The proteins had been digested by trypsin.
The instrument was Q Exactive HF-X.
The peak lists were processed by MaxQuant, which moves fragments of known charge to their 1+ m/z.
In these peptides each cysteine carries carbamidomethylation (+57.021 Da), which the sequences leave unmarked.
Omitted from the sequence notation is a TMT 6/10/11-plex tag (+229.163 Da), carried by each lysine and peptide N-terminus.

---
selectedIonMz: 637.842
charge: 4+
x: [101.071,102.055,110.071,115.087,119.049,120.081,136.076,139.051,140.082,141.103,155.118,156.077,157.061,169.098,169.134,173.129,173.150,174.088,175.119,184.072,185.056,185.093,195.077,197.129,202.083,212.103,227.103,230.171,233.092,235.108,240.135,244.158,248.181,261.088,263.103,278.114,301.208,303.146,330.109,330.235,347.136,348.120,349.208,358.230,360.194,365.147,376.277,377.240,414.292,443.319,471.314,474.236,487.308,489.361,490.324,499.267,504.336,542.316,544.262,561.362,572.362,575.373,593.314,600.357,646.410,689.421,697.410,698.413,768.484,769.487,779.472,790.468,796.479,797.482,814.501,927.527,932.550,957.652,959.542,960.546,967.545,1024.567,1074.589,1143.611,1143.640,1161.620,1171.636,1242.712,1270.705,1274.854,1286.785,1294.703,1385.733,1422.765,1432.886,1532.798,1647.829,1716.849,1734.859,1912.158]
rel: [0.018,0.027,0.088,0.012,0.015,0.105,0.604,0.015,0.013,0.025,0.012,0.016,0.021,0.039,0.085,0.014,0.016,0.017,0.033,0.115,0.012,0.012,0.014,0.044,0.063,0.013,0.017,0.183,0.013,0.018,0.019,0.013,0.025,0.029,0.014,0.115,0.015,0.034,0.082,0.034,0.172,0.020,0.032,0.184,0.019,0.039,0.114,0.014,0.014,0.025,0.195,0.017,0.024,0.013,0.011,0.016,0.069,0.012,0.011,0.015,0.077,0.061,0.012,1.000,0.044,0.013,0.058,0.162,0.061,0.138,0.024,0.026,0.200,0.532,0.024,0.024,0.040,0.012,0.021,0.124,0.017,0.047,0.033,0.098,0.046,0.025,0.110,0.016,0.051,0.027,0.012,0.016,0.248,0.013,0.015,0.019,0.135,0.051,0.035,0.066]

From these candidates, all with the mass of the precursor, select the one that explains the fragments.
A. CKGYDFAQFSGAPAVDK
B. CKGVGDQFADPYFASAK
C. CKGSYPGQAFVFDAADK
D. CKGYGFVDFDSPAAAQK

D = CKGYGFVDFDSPAAAQK.

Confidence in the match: 99%
Labelled peaks: Imm-Q at 101.071 | Imm-F at 120.081 | Imm-Y at 136.076 | cleaved tag at 230.171 | internal PAA at 240.135 | y2-NH3^2 at 244.158 | internal GYG at 278.114 | y1 at 376.277 | y2-NH3 at 487.308 | y2 at 504.336 | y3 at 575.373 | y4 at 646.410 | y6 at 814.501 | b4 at 967.545 | b5 at 1024.567 | a6 at 1143.640 | b6 at 1171.636 | a7 at 1242.712 | b7 at 1270.705 | b8 at 1385.733 | b9 at 1532.798 | b10 at 1647.829 | b11-H2O at 1716.849 | b11 at 1734.859